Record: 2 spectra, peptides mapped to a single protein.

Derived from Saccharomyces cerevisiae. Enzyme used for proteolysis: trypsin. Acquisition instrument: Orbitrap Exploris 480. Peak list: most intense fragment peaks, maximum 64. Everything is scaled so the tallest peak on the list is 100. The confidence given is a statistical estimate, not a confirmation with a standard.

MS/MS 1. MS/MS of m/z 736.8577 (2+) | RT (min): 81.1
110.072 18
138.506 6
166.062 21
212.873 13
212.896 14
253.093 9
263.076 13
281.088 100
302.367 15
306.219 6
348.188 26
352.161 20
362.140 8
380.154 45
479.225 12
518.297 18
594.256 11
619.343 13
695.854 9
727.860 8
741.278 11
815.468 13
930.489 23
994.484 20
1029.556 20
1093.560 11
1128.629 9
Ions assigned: y_4 at 348.188 | y_6 at 518.297 | y_7 at 619.343 | y_10 at 994.484 | y_11 at 1093.560 | b_1 at 166.062 | b_2 at 281.088 | b_3 at 380.154 | b_4 at 479.225 | b_5 at 594.256 | b_6 at 741.278 | y_10-CH4SO at 930.489 | y_11-CH4SO at 1029.556 | y_12-CH4SO at 1128.629 | b_2-H2O at 263.076 | b_3-H2O at 362.140 | a_2 at 253.093 | a_3 at 352.161 | precursor-H2O++ at 727.860 | immonium H at 110.072
Proposed peptides: {"(fo)-HDVVDM(ox)ITGIGGSK": "highly likely"}

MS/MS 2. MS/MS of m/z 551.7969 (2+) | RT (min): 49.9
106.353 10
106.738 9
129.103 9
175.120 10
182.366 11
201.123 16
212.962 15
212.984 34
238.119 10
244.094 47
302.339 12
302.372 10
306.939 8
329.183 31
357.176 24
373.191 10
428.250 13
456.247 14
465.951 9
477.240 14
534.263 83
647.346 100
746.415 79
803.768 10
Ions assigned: y_1 at 175.120 | y_4 at 477.240 | y_5 at 534.263 | y_6 at 647.346 | y_7 at 746.415 | b_3 at 244.094 | b_4 at 357.176 | b_5 at 456.247 | a_4 at 329.183 | a_5 at 428.250
Proposed peptides: {"GADIVLGSSQR": "almost certain"}

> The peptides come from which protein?
Glycine dehydrogenase (decarboxylating), mitochondrial (GCV2, P49095).

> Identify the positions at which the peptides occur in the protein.
GADIVLGSSQR (327-337), HDVVDMITGIGGSK (802-815).

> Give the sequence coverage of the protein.
2% of the protein: 25 of 1034 residues.